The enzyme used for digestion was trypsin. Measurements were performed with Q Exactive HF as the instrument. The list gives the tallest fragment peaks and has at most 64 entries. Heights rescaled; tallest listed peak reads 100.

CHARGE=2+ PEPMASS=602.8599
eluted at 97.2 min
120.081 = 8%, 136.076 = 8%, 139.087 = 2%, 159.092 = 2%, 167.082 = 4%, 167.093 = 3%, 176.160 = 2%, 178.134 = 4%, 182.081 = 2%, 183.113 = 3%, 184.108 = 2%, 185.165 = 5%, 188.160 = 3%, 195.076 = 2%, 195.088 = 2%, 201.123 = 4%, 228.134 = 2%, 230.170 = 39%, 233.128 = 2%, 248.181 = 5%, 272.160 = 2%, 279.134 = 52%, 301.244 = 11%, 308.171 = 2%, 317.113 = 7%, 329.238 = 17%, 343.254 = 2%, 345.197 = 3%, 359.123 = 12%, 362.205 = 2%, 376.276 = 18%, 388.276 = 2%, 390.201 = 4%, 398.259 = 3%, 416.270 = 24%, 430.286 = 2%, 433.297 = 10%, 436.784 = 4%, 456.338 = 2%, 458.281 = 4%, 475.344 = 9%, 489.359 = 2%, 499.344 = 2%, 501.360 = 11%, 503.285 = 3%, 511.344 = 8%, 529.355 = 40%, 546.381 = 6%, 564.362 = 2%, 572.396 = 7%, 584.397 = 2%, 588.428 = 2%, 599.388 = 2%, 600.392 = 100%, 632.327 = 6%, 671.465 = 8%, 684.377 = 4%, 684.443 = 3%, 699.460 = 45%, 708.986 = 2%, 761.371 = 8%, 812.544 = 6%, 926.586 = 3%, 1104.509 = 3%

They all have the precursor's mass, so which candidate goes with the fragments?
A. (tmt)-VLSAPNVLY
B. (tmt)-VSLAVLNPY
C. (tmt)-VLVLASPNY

It's B: (tmt)-VSLAVLNPY.

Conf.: 99%
Annotation:
- b4, 600.392
- y2, 279.134
- b5, 699.460
- b3, 529.355
- cleaved tag, 230.170
- b2, 416.270
- b1, 329.238
- a1, 301.244
- a3, 501.360
- imm(Y), 136.076
- a5, 671.465
- b3-H2O, 511.344
- a4, 572.396
- b6, 812.544
- internal SL, 201.123
- b2-H2O, 398.259
- b7, 926.586
- internal SL-H2O, 183.113
- internal LN, 228.134
- a2, 388.276
- y1, 182.081
- internal SLA, 272.160